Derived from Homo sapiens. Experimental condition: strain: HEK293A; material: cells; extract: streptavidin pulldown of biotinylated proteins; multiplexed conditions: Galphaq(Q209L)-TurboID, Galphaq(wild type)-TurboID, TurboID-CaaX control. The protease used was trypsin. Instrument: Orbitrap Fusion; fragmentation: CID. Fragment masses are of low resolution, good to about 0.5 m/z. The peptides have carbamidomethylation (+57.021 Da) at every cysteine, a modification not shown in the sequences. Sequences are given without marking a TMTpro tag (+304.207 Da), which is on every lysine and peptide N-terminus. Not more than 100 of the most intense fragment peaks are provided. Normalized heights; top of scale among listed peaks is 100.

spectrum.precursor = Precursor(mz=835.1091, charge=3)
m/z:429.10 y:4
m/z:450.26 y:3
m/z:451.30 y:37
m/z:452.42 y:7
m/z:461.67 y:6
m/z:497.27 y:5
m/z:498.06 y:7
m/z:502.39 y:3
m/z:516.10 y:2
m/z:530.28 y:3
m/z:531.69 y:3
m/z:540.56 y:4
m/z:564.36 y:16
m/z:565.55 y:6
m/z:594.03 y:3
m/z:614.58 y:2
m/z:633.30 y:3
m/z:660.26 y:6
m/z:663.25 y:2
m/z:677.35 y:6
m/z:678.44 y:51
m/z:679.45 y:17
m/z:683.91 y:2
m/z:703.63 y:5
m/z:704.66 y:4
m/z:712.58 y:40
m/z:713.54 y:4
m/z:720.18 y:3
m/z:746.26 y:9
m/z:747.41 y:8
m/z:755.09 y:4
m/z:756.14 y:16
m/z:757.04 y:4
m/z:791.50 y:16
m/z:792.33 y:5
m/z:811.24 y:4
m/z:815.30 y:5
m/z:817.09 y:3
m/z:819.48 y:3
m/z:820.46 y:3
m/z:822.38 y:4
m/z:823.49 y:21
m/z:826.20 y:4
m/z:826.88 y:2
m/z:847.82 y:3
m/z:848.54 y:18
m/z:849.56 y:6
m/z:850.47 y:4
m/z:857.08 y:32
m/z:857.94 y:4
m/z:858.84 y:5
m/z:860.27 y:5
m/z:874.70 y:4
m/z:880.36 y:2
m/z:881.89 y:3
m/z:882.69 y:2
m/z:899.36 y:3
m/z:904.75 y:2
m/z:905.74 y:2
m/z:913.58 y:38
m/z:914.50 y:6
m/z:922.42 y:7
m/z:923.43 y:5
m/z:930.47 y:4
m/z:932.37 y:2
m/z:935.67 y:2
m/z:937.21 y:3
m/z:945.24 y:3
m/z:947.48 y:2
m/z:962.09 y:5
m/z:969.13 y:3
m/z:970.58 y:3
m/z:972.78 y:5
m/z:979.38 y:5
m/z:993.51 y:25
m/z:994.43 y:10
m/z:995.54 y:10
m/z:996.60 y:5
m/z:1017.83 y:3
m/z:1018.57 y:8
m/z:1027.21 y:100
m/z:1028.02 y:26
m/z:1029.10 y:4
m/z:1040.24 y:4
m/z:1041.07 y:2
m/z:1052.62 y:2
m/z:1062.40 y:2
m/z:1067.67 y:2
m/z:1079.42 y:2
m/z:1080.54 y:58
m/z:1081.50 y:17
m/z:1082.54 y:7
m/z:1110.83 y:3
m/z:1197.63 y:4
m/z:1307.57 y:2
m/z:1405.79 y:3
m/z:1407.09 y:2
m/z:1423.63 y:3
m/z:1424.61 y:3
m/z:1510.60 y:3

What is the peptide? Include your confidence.
GPAFNMASPESDFGINLK - 0.99

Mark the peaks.
451.30 y1; 452.42 y1+i; 530.28 b3; 564.36 y2; 565.55 y2+i; 677.35 b4; 678.44 y3; 679.45 y3+i; 712.58 y10²⁺; 756.14 y11²⁺; 848.54 y5; 849.56 y5+i; 857.08 y13²⁺ or b14²⁺; 913.58 b15²⁺; 922.42 b6; 923.43 b6+i; 993.51 b7; 994.43 b7+i; 1027.21 b17²⁺; 1080.54 b8; 1081.50 b8+i; 1197.63 y8

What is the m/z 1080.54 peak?
The peak at m/z 1080.54 comes from b8, that is, the first 8 residues (GPAFNMAS), charge 1+.

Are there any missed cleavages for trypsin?
None present.

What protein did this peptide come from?
Neuroblast differentiation-associated protein AHNAK (AHNAK, Q09666), residues 5545 to 5562.

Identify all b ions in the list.
b3, b4, b6, b7, b8, b15 and b17.